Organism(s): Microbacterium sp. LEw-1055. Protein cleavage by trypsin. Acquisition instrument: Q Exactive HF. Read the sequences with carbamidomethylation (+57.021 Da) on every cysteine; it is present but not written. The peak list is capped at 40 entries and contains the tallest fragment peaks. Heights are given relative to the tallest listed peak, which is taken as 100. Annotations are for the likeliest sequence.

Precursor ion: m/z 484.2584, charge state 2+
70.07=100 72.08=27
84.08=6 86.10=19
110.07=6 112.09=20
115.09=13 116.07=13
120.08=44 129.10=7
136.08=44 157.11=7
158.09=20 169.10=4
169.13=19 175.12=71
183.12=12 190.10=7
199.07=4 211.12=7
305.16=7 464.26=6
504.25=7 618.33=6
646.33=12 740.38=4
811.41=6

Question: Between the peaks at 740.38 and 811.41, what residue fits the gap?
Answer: It works out to 71.03, which fits alanine (A) (residue mass 71.04).

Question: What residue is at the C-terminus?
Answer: R = arginine.

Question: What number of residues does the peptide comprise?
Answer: It contains 8 residues.

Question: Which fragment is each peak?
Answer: 112.09 -> immonium R-NH3; 120.08 -> immonium F; 157.11 -> y1-H2O; 158.09 -> y1-NH3; 175.12 -> y1; 211.12 -> b2-NH3; 305.16 -> y2-NH3; 464.26 -> y4; 618.33 -> a6; 646.33 -> b6; 740.38 -> y6; 811.41 -> y7

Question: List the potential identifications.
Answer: RAFEAAFR
Posterior probability: 99%